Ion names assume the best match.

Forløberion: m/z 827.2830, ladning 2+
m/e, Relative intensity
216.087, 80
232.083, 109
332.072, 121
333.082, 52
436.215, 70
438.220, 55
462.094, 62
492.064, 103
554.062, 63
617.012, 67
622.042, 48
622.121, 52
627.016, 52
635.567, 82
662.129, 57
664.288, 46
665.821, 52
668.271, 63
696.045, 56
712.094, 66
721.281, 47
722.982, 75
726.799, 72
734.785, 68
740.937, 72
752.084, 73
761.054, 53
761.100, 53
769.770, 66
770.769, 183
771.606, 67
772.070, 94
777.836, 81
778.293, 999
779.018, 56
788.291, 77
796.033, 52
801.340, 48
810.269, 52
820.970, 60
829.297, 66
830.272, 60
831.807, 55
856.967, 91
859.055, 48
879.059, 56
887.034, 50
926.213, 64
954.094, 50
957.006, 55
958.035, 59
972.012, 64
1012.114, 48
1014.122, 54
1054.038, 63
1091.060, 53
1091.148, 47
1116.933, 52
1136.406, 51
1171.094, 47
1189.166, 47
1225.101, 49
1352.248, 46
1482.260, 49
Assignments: 436.215 [y4], 801.340 [y7 +DSY], 769.770 [y13++], 778.293 [parent-H3PO4++]
Proposed sequence: DGY[Phospho]GGS[Phospho]RDSYSSSR
Estimated confidence: very weak, 35%
Runners-up: DGY[Phospho]GGSRDSY[Phospho]SSSR, very weak, 10%
Same sequence; the site is what is uncertain.
Precursor neutral mass: 1652.551 Da

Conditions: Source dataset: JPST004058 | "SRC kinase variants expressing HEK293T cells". Origin (species): Homo sapiens. Experimental condition: strain: HEK293T; material: cell lysate; extract: TiO2 phosphopeptide enrichment. The proteins were cleaved with trypsin.